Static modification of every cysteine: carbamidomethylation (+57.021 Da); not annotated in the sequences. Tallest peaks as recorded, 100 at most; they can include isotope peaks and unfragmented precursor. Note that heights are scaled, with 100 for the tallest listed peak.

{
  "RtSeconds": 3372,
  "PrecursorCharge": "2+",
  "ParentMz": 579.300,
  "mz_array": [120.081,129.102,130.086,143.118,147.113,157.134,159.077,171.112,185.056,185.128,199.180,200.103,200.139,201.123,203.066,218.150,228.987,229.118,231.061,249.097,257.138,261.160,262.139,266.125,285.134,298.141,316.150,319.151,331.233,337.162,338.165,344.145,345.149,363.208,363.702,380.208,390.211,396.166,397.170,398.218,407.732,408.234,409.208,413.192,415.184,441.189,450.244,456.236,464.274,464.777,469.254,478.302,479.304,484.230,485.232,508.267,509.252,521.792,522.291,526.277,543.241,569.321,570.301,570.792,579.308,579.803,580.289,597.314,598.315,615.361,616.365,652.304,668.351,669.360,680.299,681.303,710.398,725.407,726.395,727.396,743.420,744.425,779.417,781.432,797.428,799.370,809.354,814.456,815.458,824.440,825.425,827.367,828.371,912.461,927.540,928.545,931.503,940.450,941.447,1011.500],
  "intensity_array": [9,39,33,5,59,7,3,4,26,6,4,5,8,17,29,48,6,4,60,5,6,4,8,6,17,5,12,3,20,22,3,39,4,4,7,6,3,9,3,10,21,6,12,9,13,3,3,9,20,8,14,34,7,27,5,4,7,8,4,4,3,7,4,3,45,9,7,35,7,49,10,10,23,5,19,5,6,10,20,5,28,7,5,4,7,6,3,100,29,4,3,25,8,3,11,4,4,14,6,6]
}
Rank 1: DDIAQHFLAK
Confidence in the match: 99%
Mods: none | Formula: C52H80N14O16 | Matched intensity: 77% | Bonds covered: 9 of 9 | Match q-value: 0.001 | Measured neutral mass: 1156.585 Da | Peptide ends: one end was not made by the enzyme | Order not fixed by the main ion series: none
Explained peaks: 120.081 Imm-F, 129.102 y1-H2O, 130.086 y1-NH3, 147.113 y1, 157.134 IA-CO internal, 185.128 IA internal, 200.103 AQ internal, 200.139 y2-H2O, 201.123 y2-NH3, 203.066 a2, 218.150 y2, 229.118 DI internal, 231.061 b2, 257.138 HF-CO internal, 261.160 FL internal, 266.125 QH internal, 285.134 HF internal, 316.150 a3, 331.233 y3, 337.162 AQH internal, 338.165 AQH internal+i, 344.145 b3, 345.149 b3+i, 363.702 y6-NH3^2, 398.218 HFL internal, 407.732 y7^2, 408.234 y7^2+i, 413.192 QHF internal, 415.184 b4, 450.244 IAQH internal, 464.274 y8^2, 464.777 y8^2+i, 469.254 HFLA internal, 478.302 y4, 479.304 y4+i, 484.230 AQHF internal, 485.232 AQHF internal+i, 521.792 y9^2, 522.291 y9^2+i, 526.277 QHFL internal, 543.241 b5, 570.301 parent-H2O^2, 570.792 parent-NH3^2, 615.361 y5, 616.365 y5+i, 652.304 a6, 680.299 b6, 681.303 b6+i, 726.395 y6-NH3, 727.396 y6-NH3+i, 743.420 y6, 744.425 y6+i, 797.428 y7-NH3, 799.370 a7, 809.354 b7-H2O, 814.456 y7, 815.458 y7+i, 827.367 b7, 828.371 b7+i, 912.461 a8, 927.540 y8, 928.545 y8+i, 940.450 b8, 941.447 b8+i

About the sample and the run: The digest was prepared with trypsin. The instrument in this experiment was Orbitrap Exploris 480; ions were fragmented by HCD.